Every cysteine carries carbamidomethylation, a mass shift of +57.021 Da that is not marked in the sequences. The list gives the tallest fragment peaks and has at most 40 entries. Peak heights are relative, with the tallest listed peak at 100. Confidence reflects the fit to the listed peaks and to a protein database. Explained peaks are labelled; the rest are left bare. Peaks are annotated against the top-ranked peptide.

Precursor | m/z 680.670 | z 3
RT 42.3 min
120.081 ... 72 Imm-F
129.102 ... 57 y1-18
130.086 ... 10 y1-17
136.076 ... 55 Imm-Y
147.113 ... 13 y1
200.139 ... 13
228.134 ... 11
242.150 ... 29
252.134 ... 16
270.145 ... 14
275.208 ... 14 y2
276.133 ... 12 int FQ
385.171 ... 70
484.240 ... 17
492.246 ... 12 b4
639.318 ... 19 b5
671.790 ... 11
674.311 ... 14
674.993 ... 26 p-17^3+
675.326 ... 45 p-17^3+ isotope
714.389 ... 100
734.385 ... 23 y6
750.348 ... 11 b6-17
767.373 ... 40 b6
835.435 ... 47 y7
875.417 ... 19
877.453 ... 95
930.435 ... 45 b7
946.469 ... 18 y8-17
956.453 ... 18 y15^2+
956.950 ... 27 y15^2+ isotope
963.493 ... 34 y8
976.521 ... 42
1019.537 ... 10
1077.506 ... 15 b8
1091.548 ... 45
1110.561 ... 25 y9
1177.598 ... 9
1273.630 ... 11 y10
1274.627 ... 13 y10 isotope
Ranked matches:
  KYEAFQYFQTCEAVKK | 99%
Molecular formula: C94H138N22O27S | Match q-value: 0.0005 | Residues whose order the peaks leave open: Y2-A4, C11-V14

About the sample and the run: The sample comes from Caenorhabditis elegans. Recorded for this sample: treatment: BS3 cross-linking; dose: 0.5 mM BS3; extract: in-gel trypsin digest of cross-linked bands. Protein digestion was performed with trypsin. The instrument was Orbitrap Ascend.